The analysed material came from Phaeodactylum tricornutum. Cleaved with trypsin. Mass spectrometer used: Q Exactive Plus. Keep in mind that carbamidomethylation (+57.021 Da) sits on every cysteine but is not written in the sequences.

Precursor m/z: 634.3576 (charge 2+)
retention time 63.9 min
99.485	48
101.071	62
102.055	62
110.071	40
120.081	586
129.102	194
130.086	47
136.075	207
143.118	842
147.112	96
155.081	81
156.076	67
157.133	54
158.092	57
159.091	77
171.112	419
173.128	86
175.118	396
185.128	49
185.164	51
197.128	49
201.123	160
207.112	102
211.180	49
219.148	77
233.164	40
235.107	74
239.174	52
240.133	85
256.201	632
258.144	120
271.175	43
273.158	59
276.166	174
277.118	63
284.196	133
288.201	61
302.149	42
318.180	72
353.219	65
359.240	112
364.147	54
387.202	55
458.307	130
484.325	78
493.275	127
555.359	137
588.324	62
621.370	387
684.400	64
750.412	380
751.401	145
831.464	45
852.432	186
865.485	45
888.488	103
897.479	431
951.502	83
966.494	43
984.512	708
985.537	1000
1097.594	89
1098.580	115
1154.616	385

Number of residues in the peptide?
Its length is 11 residues.

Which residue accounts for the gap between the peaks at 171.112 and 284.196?
The match is leucine or isoleucine (L/I): gap 113.084, residue mass 113.084.

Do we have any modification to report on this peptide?
None.

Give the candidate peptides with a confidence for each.
IGLSFEYVALR
Certainty: 0.99

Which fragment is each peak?
175.118  y1
288.201  y2
359.240  y3
458.307  y4
621.370  y5
750.412  y6
897.479  y7
984.512  y8
1097.594  y9
1154.616  y10
171.112  b2
284.196  b3
158.092  y1-17
271.175  y2-17
966.494  y8-18
353.219  b4-18
143.118  a2
256.201  a3
157.133  internal AL-28
173.128  internal LS-28
185.128  internal AL
201.123  internal LS
207.112  internal SF-28
235.107  internal SF
240.133  internal GLS-18
258.144  internal GLS
277.118  internal FE
364.147  internal SFE
102.055  immonium E
120.081  immonium F
136.075  immonium Y